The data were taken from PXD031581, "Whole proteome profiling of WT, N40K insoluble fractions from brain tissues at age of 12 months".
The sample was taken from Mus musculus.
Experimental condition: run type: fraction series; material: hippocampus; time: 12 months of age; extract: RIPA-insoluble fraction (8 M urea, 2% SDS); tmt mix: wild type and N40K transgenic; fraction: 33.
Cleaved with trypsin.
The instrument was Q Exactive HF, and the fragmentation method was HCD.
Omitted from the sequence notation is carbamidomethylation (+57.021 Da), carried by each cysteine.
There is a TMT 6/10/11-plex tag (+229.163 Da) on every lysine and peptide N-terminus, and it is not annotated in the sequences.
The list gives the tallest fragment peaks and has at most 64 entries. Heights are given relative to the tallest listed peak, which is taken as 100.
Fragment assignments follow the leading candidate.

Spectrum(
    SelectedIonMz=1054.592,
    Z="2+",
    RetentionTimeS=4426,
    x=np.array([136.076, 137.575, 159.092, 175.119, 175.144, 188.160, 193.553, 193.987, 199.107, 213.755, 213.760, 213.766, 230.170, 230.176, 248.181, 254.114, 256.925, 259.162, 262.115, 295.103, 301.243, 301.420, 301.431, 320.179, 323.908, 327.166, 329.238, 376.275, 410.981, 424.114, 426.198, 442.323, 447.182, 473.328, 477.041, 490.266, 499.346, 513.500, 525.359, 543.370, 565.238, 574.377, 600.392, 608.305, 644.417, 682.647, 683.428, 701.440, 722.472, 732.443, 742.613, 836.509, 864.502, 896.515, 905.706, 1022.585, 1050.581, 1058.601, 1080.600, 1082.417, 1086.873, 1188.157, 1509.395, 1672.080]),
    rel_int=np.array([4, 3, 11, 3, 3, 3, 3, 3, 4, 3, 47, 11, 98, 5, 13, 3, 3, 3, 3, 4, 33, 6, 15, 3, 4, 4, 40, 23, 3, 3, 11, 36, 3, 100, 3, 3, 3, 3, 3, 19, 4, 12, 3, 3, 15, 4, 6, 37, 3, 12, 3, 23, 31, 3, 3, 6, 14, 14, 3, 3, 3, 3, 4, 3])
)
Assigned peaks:
376.275 → y1
473.328 → y2
574.377 → y3
732.443 → y5
1058.601 → y8
329.238 → b1
442.323 → b2
543.370 → b3
644.417 → b4
701.440 → b5
864.502 → b6
1050.581 → b7
525.359 → b3-H2O
683.428 → b5-H2O
301.243 → a1
836.509 → a6
1022.585 → a7
199.107 → int(PT)
327.166 → int(PTQ)
136.076 → immonium Y
159.092 → immonium W
230.170 → intact tag
Peptide matches: {"VLTTGYWPTQSATPK": "99%"}
Formula: C92[13C]8H156N20[15N]2O27
Calculated mass: 2107.1719 Da
Bond coverage: 11 of 14
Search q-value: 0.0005